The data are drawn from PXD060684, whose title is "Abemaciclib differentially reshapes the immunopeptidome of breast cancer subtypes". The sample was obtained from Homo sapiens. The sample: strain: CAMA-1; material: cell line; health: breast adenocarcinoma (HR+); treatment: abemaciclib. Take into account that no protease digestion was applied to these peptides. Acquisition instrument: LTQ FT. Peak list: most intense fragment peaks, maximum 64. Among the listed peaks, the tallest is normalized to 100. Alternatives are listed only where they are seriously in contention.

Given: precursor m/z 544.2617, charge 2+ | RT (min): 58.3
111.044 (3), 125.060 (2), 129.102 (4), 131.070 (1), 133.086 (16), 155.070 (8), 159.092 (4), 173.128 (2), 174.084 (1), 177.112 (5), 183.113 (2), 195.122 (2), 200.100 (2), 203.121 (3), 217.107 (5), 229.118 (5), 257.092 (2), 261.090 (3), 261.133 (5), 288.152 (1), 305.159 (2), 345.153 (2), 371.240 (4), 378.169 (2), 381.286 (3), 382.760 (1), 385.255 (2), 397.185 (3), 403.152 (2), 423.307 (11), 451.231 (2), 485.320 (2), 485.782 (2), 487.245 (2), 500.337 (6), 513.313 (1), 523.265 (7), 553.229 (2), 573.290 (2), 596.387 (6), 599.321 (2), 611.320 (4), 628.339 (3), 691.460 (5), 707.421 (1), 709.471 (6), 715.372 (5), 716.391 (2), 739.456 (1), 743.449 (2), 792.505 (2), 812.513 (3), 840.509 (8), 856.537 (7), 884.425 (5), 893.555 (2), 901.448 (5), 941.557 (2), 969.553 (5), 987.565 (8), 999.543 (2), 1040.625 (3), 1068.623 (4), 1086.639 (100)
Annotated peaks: 159.092 is immonium W | 345.153 is a3 | 385.255 is y3 | 451.231 is y7²⁺ | 513.313 is y4 | 628.339 is y5 | 715.372 is y6 | 884.425 is y7-NH3 | 901.448 is y7
Putative IDs:
- GEWSDQPRI, probability 0.90
Modifications: none; Elemental formula: C47H70N14O16; Share of listed intensity explained: 9%; Cleavages seen: 5 of 8; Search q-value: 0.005; Protein: Lysine-specific demethylase 9 (RSBN1, Q5VWQ0); Residues: 607-615; Species: Homo sapiens; Precursor neutral mass: 1086.509 Da